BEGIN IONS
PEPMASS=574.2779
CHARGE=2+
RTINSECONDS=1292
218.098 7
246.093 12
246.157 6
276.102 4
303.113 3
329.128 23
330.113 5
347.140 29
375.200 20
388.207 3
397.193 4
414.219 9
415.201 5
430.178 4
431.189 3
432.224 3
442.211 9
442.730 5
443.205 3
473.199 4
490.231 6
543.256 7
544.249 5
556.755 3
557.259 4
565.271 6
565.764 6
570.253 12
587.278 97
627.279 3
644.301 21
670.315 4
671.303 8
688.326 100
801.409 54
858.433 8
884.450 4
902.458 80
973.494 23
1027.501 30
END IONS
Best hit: C[+71.0371]ATITPDEAR (0.99)
Molecular formula: C46H78N14O18S
Precursor error: +6.4 ppm
Explained intensity: 81%
Organism: Homo sapiens
Neutral mass: 1146.541 Da
Stretches of unproven order: A9-R10
Fragment ions: 218.10 (a2) | 246.09 (b2) | 246.16 (y2) | 329.13 (b3-18) | 347.14 (b3) | 375.20 (y3) | 442.21 (b4-18) | 442.73 (y8-18^2) | 473.20 (y4-17) | 490.23 (y4) | 543.26 (b5-18) | 565.27 (precursor-18^2) | 565.76 (precursor-17^2) | 570.25 (y5-17) | 587.28 (y5) | 670.32 (y6-18) | 671.30 (y6-17) | 688.33 (y6) | 801.41 (y7) | 884.45 (y8-18) | 902.46 (y8) | 973.49 (y9)

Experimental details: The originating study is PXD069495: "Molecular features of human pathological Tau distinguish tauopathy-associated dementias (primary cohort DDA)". Species of origin: Homo sapiens. Conditions of this sample: material: cerebral cortex; clinical group: chronic traumatic encephalopathy; extract: sarkosyl-insoluble fraction. The digest was prepared with trypsin. What were the spectra measured on? timsTOF Pro.